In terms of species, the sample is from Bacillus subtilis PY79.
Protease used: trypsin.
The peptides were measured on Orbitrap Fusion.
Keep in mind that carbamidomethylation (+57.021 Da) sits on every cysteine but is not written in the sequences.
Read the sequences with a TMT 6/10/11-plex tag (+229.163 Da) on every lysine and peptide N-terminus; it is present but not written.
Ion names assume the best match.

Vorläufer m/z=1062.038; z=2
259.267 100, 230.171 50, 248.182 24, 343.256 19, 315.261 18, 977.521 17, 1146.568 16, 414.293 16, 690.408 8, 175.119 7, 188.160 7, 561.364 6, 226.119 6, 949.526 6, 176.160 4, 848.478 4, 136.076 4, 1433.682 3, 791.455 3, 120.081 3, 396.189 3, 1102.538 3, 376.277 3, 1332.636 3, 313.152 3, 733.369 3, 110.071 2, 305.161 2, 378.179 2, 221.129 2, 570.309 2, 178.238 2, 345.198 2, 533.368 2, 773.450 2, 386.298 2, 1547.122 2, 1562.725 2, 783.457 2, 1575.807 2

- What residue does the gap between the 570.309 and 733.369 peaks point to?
  Difference 163.060, in line with tyrosine (Y) (residue mass 163.063).

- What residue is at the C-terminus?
  R = arginine.

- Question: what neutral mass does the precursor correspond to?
  Evaluating 2 × (m/z − 1.00728) gives 2122.061 Da.

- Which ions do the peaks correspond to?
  {"y1": 175.12, "y4": 570.31, "y5": 733.37, "y9": 1146.57, "y11": 1332.64, "y12": 1433.68, "y13": 1562.73, "b1": 343.26, "b2": 414.29, "b3": 561.36, "b4": 690.41, "b5": 791.46, "b6": 848.48, "b7": 977.52, "y2-NH3": 305.16, "b5-H2O": 773.45, "a1": 315.26, "a2": 386.30, "a3": 533.37, "a7": 949.53, "int(PQS)": 313.15, "immonium F": 120.08, "immonium Y": 136.08, "tag ion": 230.17}

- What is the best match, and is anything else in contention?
  IAFETGEPQSTYFTFR, 99%

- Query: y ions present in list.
  y1, y4, y5, y9, y11, y12 and y13.

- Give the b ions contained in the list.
  b1, b2, b3, b4, b5, b6 and b7.

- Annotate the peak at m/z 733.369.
  The signal at m/z 733.369 corresponds to y5, namely the last 5 residues (YFTFR), charge 1+.

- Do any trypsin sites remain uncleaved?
  Zero.